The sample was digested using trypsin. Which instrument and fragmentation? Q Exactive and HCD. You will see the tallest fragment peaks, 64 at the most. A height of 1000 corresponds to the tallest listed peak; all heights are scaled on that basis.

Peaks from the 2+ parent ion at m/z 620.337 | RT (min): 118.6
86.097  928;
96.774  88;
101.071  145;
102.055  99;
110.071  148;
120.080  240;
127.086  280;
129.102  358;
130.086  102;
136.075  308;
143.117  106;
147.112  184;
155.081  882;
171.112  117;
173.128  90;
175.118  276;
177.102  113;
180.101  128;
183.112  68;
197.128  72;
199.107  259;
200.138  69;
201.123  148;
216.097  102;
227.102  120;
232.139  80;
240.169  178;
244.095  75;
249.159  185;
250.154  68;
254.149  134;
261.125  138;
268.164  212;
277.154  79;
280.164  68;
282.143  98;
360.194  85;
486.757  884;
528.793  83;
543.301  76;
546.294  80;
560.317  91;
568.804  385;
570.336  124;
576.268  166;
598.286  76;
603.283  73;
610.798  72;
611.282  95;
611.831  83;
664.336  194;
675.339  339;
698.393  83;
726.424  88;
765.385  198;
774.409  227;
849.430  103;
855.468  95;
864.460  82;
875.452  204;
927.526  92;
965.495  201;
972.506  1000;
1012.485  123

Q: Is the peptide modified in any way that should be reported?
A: No, nothing to report.

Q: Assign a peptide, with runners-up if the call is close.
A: {"GPLPTVVEQSGR": 0.99}

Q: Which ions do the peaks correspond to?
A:
mz,ion
972.51,y9
86.10,immonium L/I
486.76,y9++
155.08,b2
675.34,y6
127.09,a2
175.12,y1
199.11,PT internal
774.41,y7
268.16,b3
875.45,y8
240.17,a3
576.27,y5
201.12,TV internal
101.07,immonium Q
171.11,PT-CO internal
216.10,QS internal
102.06,immonium E
173.13,TV-CO internal
232.14,y2
543.30,y10++
250.15,b3-H2O
183.11,TV-H2O internal

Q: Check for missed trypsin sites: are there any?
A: No missed cleavages.

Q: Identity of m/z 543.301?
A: m/z 543.301: y10++, the last 10 residues (LPTVVEQSGR), charge 2+.